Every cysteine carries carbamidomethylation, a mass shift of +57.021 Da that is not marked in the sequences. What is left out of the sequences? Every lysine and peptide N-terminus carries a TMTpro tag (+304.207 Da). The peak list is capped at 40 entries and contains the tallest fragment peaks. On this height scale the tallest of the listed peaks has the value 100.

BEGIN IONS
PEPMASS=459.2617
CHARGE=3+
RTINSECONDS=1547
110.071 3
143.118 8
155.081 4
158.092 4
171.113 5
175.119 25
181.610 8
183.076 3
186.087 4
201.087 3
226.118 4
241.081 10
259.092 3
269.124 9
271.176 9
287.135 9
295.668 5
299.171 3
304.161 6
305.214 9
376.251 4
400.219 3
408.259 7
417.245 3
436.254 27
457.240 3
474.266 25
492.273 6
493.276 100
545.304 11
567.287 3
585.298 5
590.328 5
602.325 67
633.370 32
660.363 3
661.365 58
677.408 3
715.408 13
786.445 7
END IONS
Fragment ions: 143.118 internal LG-28; 155.081 internal GP; 158.092 y1-17; 171.113 internal LG; 175.119 y1; 186.087 internal GAG; 226.118 internal GPA; 287.135 y2-17; 299.171 internal LGAG; 304.161 y2; 305.214 whole tag; 400.219 y3-17; 408.259 a1; 417.245 y3; 436.254 b1; 457.240 y4-17; 474.266 y4; 493.276 b2; 545.304 y5; 585.298 y6-17; 590.328 b3; 602.325 y6; 633.370 a4; 661.365 b4; 715.408 y7; 786.445 y8
Rank 1: MGPALGAGIER
Confidence: 0.99
Monoisotopic mass: 1374.7614 Da
Precursor error: +1.4 ppm
Intensity explained: 86%
Cleavages seen: 10 of 10
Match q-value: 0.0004
Source protein: Heterogeneous nuclear ribonucleoprotein M (HNRNPM, P52272)
Position in protein: 596-606
Taxon: Homo sapiens
Measured neutral mass: 1374.763 Da
Specificity: one end was not made by the enzyme
Order taken from the database: none

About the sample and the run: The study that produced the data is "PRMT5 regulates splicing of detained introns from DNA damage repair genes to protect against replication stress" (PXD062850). Species: Homo sapiens. Conditions of this sample: material: Merkel cell carcinoma cells. Digestion of the proteins employed trypsin. Fragmentation by HCD; spectra measured on Orbitrap Eclipse.